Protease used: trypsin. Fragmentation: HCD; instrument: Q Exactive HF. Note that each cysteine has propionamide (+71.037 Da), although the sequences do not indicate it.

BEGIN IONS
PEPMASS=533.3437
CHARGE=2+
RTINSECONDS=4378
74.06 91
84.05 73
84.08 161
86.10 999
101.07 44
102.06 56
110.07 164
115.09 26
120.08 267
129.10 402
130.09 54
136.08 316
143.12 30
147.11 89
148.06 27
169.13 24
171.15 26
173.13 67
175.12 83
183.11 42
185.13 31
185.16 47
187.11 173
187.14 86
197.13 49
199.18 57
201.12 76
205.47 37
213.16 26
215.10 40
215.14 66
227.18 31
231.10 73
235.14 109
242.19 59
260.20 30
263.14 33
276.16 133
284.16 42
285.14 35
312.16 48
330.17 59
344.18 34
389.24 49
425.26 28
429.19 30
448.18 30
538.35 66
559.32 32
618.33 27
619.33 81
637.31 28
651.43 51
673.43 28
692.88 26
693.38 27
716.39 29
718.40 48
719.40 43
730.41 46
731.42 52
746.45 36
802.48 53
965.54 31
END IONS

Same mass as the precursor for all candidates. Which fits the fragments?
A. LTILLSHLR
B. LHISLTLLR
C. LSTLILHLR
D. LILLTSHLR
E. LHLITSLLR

C, sequence LSTLILHLR. In terms of matched b and y ions, the counts are 3 for A, 1 for B, 5 for C, 3 for D and 1 for E.

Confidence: 0.99
Peak identities: 74.06 = Imm-T, 86.10 = Imm-L/I, 110.07 = Imm-H, 173.13 = a2, 175.12 = y1, 183.11 = b2-H2O, 201.12 = b2, 284.16 = b3-H2O, 425.26 = y3, 538.35 = y4, 651.43 = y5